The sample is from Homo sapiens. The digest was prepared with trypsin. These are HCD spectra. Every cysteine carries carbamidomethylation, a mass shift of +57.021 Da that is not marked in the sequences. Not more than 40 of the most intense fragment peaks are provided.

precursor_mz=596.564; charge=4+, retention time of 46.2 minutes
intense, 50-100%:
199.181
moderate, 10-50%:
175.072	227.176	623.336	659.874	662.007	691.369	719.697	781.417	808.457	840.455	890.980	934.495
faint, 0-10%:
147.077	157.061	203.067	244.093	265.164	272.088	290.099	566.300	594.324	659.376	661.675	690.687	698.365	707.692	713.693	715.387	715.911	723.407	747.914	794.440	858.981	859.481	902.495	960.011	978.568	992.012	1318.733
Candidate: IISSDSTGQLHLLM[Oxidation]VNETRPR (prob. 99%)
Backbone bonds with an ion: 10 of 20; Protein's organism: Homo sapiens
Fragment annotation:
147.077	internal-SS-CO
157.061	internal-SS-H2O
175.072	internal-SS
199.181	a2
203.067	internal-SD
227.176	b2
244.093	internal-NE
265.164	y4^2
272.088	internal-SSD-H2O
290.099	internal-SSD
566.300	y9^2
594.324	y15^3
623.336	y16^3
659.376	y11-CH4SO^2
661.675	y17^3
662.007	y17^3 isotope
690.687	y18^3
691.369	y11^2
715.911	y12-CH4SO^2
719.697	y19^3
747.914	y12^2
808.457	y14-CH4SO^2
840.455	y14^2
858.981	y15-CH4SO^2
859.481	y15-CH4SO^2 isotope
890.980	y15^2
902.495	y16-CH4SO^2
934.495	y16^2
960.011	y17-CH4SO^2
992.012	y17^2